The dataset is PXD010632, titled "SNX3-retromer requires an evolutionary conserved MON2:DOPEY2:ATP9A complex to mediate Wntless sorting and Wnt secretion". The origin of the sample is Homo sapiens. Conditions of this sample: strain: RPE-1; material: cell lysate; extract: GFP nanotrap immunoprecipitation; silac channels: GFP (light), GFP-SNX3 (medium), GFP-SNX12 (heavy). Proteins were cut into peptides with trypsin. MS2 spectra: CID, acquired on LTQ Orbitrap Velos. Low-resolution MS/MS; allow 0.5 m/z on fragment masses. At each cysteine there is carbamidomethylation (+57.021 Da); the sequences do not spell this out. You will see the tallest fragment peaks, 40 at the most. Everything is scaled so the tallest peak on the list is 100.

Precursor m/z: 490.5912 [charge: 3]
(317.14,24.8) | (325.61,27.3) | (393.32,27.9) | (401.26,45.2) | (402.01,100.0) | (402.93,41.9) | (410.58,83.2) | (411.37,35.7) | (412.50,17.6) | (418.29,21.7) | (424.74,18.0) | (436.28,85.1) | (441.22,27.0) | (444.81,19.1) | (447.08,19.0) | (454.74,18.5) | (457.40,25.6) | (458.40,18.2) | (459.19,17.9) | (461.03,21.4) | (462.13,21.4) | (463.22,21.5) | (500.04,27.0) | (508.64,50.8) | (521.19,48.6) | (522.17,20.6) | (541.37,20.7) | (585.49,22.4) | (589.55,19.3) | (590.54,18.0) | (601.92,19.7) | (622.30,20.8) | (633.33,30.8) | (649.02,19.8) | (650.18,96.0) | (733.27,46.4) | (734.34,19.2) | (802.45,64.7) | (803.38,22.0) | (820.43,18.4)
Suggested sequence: K(+8)QQQEPTGEPSPK(+8)
Conf.: weak, 60%
Assigned peaks:
ion	m/z
b_5++	325.61
b_3	393.32
y_8++	410.58
y_4-H2O	418.29
b_7++	424.74
y_4	436.28
b_4	521.19
b_4 iso1	522.17
y_6	622.30
b_5	650.18
y_8	820.43